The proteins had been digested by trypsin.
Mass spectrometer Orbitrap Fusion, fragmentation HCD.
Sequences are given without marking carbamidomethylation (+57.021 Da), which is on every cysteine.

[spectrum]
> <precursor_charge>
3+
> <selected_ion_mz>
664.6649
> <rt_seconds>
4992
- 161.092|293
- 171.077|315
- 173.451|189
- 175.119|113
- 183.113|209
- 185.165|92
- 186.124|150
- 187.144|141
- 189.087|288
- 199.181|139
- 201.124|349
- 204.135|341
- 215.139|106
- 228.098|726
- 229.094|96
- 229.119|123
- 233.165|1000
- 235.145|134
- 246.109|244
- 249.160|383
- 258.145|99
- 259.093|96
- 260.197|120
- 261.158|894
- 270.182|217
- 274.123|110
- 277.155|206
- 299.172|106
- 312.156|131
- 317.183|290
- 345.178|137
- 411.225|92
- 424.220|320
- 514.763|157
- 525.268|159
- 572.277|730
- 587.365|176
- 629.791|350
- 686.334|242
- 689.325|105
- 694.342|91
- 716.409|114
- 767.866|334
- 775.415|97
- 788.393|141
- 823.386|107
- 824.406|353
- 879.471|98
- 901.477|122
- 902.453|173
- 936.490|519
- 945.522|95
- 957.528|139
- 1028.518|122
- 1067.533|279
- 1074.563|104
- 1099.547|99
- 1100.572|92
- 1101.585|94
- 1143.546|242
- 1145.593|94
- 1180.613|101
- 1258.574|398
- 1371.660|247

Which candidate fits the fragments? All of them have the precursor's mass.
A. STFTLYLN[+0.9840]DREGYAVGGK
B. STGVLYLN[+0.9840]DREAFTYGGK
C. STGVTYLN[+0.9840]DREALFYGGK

Answer: B, STGVLYLN[+0.9840]DREAFTYGGK.

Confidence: almost certain, 99%
Peaks accounted for: 204.135 [y2], 261.158 [y3], 424.220 [y4], 525.268 [y5], 1028.518 [y9], 514.763 [y9^2], 1143.546 [y10], 572.277 [y10^2], 1258.574 [y11], 629.791 [y11^2], 1371.660 [y12], 686.334 [y12^2], 767.866 [y13^2], 824.406 [y14^2], 902.453 [y16^2], 189.087 [b2], 246.109 [b3], 345.178 [b4], 186.124 [y2-H2O], 171.077 [b2-H2O], 228.098 [b3-H2O], 161.092 [a2], 317.183 [a4], 201.124 [int LN[+0.9840]-CO], 229.119 [int LN[+0.9840]], 249.160 [int LY-CO], 258.145 [int TGV], 270.182 [int GVL], 277.155 [int LY]